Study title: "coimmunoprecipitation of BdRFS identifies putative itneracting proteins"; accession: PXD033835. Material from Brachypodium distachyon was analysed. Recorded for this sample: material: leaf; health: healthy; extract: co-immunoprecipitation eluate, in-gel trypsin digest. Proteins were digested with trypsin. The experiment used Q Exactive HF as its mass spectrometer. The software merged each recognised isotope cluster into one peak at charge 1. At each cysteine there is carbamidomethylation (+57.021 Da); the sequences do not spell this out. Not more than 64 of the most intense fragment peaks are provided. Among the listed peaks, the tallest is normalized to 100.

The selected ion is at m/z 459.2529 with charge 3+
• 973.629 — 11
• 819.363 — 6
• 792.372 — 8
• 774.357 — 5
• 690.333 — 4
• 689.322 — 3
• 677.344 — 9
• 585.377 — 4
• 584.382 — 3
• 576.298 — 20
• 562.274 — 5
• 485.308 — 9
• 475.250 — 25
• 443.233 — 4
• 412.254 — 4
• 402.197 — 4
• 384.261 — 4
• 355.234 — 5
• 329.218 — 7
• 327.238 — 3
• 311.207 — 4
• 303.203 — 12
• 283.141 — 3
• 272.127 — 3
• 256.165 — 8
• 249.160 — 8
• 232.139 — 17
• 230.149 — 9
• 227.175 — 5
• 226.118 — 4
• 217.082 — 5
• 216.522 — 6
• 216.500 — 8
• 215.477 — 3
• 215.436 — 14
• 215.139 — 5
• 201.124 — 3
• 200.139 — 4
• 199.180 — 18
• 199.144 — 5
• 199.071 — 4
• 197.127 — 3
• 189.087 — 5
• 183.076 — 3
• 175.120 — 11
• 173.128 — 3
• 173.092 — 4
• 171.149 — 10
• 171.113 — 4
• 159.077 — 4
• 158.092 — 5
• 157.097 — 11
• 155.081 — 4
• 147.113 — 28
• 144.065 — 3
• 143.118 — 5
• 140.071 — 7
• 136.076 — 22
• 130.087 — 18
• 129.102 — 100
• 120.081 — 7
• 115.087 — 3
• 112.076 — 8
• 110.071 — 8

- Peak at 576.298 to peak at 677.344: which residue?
  Taking the difference yields 101.046, in agreement with threonine (T), residue mass 101.048.

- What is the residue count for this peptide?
  A total of 14 residues.

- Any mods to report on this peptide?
  None.

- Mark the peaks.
    129.102 y1-H2O
  130.087 y1-NH3
  147.113 y1
  230.149 b2
  256.165 int(VVG)
  303.203 y3
  311.207 b3-H2O
  327.238 int(KVV)
  329.218 b3
  355.234 int(VVGV)
  384.261 int(KVVG)
  475.250 y5
  485.308 b5
  576.298 y6
  584.382 b6
  677.344 y7
  774.357 y8-H2O
  792.372 y8

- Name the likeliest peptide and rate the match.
  TKVVGVDTTGDGVK (99%)

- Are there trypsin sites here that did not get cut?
  1, located after K2.

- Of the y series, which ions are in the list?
  y1, y3, y5, y6, y7 and y8.

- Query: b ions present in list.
  b2, b3, b5 and b6.